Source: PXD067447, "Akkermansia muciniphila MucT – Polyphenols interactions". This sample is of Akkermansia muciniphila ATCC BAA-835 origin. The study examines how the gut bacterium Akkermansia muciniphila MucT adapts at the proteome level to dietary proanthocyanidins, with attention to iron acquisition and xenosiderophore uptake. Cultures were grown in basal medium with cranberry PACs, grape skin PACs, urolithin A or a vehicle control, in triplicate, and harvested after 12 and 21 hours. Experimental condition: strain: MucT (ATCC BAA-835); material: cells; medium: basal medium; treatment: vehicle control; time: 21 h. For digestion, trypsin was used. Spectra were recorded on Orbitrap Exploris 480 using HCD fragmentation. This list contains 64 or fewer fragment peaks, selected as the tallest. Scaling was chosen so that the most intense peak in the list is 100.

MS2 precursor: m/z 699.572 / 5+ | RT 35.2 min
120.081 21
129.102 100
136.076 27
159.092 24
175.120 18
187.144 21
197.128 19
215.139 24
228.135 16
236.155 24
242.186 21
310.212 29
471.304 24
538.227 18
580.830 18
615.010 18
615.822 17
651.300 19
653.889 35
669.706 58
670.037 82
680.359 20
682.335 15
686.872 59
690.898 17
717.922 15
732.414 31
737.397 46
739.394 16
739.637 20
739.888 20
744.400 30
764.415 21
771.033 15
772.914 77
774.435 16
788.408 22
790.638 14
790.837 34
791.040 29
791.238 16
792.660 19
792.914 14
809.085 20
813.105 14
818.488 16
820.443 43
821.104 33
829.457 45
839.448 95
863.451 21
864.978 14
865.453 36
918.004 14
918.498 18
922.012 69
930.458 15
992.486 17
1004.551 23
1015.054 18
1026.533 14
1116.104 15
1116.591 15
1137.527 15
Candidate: ITIPDPNNIGPMTTWPPRKPGAIYMGGFRAPK (high)
Modified residues: none | Chemical formula: C160H249N43O41S2 | Backbone bonds with an ion: 12 of 31 | Species: Akkermansia muciniphila
Assigned peaks: 120.081: immonium F | 129.102: y1-H2O | 136.076: immonium Y | 159.092: immonium W | 187.144: a2 | 197.128: b2-H2O | 215.139: b2 | 236.155: y4²⁺ | 310.212: b3-H2O | 471.304: y4 | 538.227: internal PDPNN | 615.010: y17³⁺ | 732.414: y7 | 744.400: y20³⁺ | 820.443: y22³⁺ | 839.448: y23³⁺ | 863.451: y8 | 864.978: y16-NH3²⁺ | 865.453: b8 | 922.012: y17²⁺ | 1015.054: y18²⁺ | 1026.533: y9 | 1116.104: y20²⁺ | 1116.591: b31³⁺